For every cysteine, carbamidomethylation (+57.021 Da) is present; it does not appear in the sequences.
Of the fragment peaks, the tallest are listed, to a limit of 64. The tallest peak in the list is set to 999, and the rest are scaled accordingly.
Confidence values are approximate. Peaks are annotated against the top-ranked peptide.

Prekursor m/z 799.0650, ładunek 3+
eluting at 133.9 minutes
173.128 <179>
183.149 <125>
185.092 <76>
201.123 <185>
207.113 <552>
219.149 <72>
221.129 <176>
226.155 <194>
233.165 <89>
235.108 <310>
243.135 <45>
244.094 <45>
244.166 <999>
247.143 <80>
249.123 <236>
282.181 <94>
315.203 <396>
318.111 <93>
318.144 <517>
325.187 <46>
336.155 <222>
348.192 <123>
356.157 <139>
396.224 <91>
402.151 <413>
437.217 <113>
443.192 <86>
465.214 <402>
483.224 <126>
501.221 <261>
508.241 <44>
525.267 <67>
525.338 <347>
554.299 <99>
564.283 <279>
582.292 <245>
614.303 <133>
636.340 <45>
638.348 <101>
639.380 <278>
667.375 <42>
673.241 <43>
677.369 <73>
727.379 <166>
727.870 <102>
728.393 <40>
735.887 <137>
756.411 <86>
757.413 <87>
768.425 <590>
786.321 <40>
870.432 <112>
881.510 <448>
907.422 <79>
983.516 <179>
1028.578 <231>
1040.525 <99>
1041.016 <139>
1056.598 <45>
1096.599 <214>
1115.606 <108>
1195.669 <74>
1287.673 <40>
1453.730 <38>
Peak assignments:
m/z 185.092: internal PS
m/z 207.113: a2
m/z 219.149: internal FV-CO
m/z 221.129: internal FT-CO
m/z 226.155: y2-H2O
m/z 235.108: b2
m/z 243.135: internal IE
m/z 244.094: internal EN
m/z 244.166: y2
m/z 247.143: internal FV
m/z 249.123: internal FT
m/z 282.181: internal PLA
m/z 315.203: y3
m/z 318.144: b3-H2O
m/z 325.187: internal NPL
m/z 336.155: b3
m/z 348.192: internal TFV
m/z 356.157: internal PSGN
m/z 396.224: internal NPLA
m/z 465.214: b4-H2O
m/z 483.224: b4
m/z 525.338: y5
m/z 554.299: a5
m/z 564.283: b5-H2O
m/z 582.292: b5
m/z 639.380: y6
m/z 677.369: b6-H2O
m/z 735.887: y14^2
m/z 768.425: y7
m/z 881.510: y8
m/z 907.422: b8-H2O
m/z 1028.578: y9
m/z 1115.606: y10
m/z 1453.730: y14-NH3
Best match: SFTFVIDDPSGNSFIENPLAPK [99%]
PTMs: none; Mass error: -0.5 ppm; Protein match: Zinc finger ZPR1-type domain-containing protein (NEMVEDRAFT_v1g186301, A7S6J5); Species: Nematostella vectensis; Measured neutral mass: 2394.173 Da; Order not shown by the fragments: S1-F2, I6-D8, P9-N12, P18-L19, P21-K22

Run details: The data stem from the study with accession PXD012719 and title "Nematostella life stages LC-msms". The sample derives from Nematostella vectensis. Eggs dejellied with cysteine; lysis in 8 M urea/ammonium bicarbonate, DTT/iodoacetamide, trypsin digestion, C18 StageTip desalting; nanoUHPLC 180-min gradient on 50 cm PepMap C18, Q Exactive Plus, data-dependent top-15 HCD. Protease for the digest: trypsin. Fragmented by HCD.